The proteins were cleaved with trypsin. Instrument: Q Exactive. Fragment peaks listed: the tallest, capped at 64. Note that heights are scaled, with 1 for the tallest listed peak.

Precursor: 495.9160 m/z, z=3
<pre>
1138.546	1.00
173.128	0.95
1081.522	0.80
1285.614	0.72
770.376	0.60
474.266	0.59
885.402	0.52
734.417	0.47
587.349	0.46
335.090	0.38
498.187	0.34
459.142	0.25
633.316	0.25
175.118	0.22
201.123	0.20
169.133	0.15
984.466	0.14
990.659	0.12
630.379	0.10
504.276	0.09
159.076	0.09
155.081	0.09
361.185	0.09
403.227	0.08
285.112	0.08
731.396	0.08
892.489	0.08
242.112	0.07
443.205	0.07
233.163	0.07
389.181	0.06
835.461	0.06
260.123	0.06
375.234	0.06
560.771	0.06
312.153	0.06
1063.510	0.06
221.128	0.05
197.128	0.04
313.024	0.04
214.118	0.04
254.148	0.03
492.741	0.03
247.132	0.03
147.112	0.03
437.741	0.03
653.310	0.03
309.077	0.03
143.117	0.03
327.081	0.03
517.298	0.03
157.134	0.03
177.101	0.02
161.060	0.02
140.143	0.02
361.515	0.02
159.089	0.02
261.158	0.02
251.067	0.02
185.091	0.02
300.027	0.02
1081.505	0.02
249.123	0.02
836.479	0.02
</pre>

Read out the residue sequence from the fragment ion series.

The neutral mass calculated from the precursor m/z 495.9160 and charge 3+ is 1484.726 Da.

y ions: C-terminus first, starting mass water plus a proton (19.018):
y1 175.118: +156.100 = R
y3 375.234: +200.116 = a gap that may be L/I + S, or T + V (this step gives no order)
y4 504.276: +129.042 = E
y5 633.316: +129.040 = E
y6 770.376: +137.060 = H
y7 885.402: +115.026 = D
y8 984.466: +99.064 = V
y9 1081.522: +97.056 = P
y10 1138.546: +57.024 = G
y11 1285.614: +147.068 = F
Last y ion to MH+: 200.12 = a gap that may be L/I + S, or T + V (this step gives no order)

So far the sequence reads [200.12 Da]FGPVDHEE[200.116 Da]R, with masses in place of the unread parts.

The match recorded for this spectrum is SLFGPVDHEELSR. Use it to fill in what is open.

200.12 = SL (calculated 200.116)
200.116 = LS (calculated 200.116)
Peptide mass: 1484.726 Da (calculated).

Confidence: very high
Fragment matches:
155.081,int(GP)
169.133,int(PV-CO)
173.128,a2
175.118,y1
197.128,int(PV)
201.123,b2
233.163,int(LF-CO)
254.148,int(GPV)
261.158,int(LF)
312.153,int(PVD)
375.234,y3
443.205,y7^2
492.741,y8^2
504.276,y4
560.771,y10-H2O^2
633.316,y5
770.376,y6
885.402,y7
984.466,y8
1063.510,y9-H2O
1081.522,y9
1138.546,y10
1285.614,y11